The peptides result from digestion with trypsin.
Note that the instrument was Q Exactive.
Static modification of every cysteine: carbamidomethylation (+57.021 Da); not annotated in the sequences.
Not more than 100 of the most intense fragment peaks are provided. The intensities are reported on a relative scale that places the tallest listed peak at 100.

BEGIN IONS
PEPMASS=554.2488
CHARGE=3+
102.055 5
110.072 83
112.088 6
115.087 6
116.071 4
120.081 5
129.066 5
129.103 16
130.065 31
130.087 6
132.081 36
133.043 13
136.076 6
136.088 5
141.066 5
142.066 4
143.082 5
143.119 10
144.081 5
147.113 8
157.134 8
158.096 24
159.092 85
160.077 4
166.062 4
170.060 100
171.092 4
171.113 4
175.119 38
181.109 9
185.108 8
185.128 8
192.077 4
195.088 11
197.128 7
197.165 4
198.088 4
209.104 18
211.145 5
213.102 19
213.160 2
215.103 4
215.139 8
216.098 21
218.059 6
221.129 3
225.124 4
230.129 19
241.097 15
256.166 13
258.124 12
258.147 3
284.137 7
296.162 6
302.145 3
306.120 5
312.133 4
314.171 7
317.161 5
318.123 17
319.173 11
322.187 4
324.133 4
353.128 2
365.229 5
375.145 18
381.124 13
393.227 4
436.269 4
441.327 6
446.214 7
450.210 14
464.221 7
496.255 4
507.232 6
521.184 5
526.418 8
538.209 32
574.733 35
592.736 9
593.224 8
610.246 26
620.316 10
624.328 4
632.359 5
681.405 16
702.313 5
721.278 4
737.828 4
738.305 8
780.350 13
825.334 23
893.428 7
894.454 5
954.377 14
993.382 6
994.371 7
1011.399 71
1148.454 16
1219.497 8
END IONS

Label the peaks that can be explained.
159.092 [Imm-W]; 110.072 [Imm-H]; 1011.399 [y_9]; 175.119 [y_1]; 574.733 [y_10++]; 610.246 [y_5]; 825.334 [y_7]; 230.129 [a_2]; 1148.454 [y_10]; 450.210 [y_4]; 954.377 [y_8]; 133.043 [Imm-C(cam)]; 256.166 [int AAL]; 258.124 [b_2]; 319.173 [y_3]; 1219.497 [y_11]; 738.305 [y_6]; 994.371 [y_9-NH3]; 993.382 [y_9-H2O]; 112.088 [Imm-R-NH3]; 306.120 [int HGE-H2O]; 702.313 [y_13++]; 102.055 [Imm-E]; 324.133 [int HGE]; 393.227 [int ALAH]; 721.278 [y_6-NH3]; 737.828 [y_14++]; 322.187 [int LAH]; 302.145 [y_3-NH3]

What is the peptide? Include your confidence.
WAALAHGESQCMGSR
Conf.: 99%

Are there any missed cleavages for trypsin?
It has none.